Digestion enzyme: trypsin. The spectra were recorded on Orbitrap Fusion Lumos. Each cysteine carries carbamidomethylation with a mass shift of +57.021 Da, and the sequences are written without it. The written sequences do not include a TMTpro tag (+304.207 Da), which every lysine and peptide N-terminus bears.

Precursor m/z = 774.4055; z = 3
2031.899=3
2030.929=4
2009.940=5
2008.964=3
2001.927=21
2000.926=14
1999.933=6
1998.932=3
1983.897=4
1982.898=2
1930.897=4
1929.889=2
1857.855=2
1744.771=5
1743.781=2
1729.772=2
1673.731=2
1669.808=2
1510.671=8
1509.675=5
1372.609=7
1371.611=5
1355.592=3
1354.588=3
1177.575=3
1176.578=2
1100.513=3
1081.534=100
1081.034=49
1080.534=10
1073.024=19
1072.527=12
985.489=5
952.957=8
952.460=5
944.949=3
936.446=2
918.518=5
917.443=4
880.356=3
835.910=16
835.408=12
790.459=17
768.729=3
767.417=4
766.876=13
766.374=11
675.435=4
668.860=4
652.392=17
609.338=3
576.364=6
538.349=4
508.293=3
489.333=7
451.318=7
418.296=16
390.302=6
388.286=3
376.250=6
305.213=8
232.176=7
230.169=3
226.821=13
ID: LASVDQFRDSMDNSK
Certainty: 0.80
Competing matches: LASVDQFRDAM[+15.9949]DNSK (confidence 0.15)
More than one sequence is compatible with the scan.
Precursor neutral mass: 2320.195 Da
Assignments for the first candidate:
ion	m/z
tag ion	305.213
a1	390.302
b1	418.296
y1	451.318
b2	489.333
y2	538.349
b3	576.364
y3	652.392
b9++	668.860
b4	675.435
y10++	766.374
y10++ isotope	766.876
y4	767.417
prec-NH3+++	768.729
b5	790.459
b12++	835.408
b12++ isotope	835.910
b6	918.518
y14++	952.460
y14++ isotope	952.957
y6	985.489
y7	1100.513
b12	1669.808